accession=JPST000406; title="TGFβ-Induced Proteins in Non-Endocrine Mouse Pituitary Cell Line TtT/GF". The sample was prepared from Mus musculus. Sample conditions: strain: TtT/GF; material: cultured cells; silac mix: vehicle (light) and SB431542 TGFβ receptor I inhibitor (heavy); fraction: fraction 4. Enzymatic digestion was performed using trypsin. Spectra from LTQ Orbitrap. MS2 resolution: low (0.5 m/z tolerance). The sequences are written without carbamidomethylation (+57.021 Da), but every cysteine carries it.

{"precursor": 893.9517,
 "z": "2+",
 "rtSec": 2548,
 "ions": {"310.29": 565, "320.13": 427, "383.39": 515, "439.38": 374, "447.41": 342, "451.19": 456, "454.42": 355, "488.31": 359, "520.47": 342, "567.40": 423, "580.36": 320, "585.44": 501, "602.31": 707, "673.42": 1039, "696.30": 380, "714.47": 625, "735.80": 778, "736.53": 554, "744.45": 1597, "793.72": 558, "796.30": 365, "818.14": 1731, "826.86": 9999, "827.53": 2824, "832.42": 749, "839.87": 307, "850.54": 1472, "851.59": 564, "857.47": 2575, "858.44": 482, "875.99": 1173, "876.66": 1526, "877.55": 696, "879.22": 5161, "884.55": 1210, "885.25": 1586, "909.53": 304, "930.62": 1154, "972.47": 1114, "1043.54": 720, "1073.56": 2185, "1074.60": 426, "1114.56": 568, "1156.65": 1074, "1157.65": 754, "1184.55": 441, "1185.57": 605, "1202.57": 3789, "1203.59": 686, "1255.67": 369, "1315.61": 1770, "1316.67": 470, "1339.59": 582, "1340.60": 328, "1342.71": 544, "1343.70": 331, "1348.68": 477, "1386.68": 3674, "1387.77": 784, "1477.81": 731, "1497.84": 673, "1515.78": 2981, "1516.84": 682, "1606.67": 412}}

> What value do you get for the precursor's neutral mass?
Applying (m/z − 1.00728) × 2 yields 1785.889 Da.

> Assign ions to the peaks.
- y2, 310.29
- y3, 439.38
- y4, 602.31
- y5, 673.42
- y6, 744.45
- y7, 857.47
- y8, 972.47
- y9, 1073.56
- y10, 1202.57
- y11, 1315.61
- y12, 1386.68
- y13, 1515.78
- y14^2+, 826.86
- b5, 585.44
- b6, 714.47
- b8, 930.62
- b9, 1043.54
- b10, 1114.56
- b12, 1348.68
- b13, 1477.81
- b14, 1606.67
- y10-H2O, 1184.55
- y13-H2O, 1497.84
- y14-H2O^2+, 818.14
- b3-H2O, 383.39
- b4-H2O, 454.42
- b5-H2O, 567.40
- p-H2O^2+, 885.25
- y7 iso1, 858.44
- y9 iso1, 1074.60
- y10 iso1, 1203.59
- y11 iso1, 1316.67
- y12 iso1, 1387.77
- y13 iso1, 1516.84

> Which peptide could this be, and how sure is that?
K(+6)HEAIETDIAAYEER(+6) [0.99]

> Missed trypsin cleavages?
Zero.